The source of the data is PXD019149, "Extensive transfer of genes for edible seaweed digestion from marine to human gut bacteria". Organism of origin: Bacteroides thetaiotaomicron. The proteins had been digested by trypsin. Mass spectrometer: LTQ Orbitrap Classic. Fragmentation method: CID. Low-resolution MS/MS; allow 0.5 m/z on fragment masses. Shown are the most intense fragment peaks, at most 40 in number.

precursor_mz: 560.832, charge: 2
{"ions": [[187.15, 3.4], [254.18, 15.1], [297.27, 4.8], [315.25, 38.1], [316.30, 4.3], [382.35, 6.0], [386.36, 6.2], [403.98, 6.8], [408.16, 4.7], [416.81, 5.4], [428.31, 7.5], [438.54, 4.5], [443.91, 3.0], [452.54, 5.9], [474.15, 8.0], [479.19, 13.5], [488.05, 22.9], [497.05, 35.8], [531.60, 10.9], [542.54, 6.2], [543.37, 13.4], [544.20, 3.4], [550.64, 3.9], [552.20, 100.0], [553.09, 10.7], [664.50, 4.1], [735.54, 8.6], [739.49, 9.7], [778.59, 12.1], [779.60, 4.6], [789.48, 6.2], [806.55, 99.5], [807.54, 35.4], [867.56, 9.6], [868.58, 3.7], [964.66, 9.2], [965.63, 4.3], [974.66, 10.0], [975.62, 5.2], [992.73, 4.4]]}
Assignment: RPKPGQAAPAK
Probability: 99%
Modifications: none | Molecular formula: C49H85N17O13 | Share of listed intensity explained: 72% | Bonds covered: 7 of 10 | Protein match: Small ribosomal subunit protein uS12 (rpsL, Q8A472) | Species: Bacteroides thetaiotaomicron | Observed mass: 1119.649 Da | Stretches of unproven order: P4-Q6, P9-A10
Fragment assignments:
m/z 552.20: p-18^2+
m/z 806.55: b8
m/z 315.25: y3
m/z 807.54: b8 13C
m/z 488.05: b10^2+
m/z 254.18: b2
m/z 778.59: a8
m/z 974.66: b10
m/z 739.49: y8
m/z 867.56: y9
m/z 964.66: y10
m/z 735.54: b7
m/z 789.48: b8-17
m/z 386.36: y4
m/z 382.35: b3
m/z 975.62: b10 13C
m/z 297.27: y3-18
m/z 965.63: y10 13C
m/z 664.50: b6
m/z 868.58: y9 13C